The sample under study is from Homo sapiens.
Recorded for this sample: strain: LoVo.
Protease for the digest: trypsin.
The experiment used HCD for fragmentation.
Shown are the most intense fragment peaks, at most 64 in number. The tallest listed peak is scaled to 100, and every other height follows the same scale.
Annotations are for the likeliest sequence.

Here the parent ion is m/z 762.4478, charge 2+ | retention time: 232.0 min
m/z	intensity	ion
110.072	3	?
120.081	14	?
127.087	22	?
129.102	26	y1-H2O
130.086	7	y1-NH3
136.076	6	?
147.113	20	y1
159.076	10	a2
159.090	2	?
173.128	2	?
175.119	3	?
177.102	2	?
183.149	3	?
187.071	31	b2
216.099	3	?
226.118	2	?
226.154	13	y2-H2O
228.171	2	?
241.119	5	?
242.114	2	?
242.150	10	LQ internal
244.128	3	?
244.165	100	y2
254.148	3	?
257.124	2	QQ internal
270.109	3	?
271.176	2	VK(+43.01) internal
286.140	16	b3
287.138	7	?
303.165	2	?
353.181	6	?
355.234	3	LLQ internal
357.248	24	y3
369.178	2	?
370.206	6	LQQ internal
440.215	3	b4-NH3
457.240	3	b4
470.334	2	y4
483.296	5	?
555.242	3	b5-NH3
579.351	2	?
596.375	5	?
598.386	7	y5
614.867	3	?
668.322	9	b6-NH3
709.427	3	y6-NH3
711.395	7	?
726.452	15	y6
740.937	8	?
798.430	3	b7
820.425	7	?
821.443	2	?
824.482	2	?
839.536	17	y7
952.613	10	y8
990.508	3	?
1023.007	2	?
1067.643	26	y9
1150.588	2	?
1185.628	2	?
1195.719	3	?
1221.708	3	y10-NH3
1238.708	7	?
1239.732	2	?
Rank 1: DAVK(+43.01)DLLQQLLPK
How sure: 80%
Next best: (+43.01)-DAVKDLLQQLLPK 15%
The doubt is over which residue is modified.
Protein's organism: Homo sapiens | Observed mass: 1522.881 Da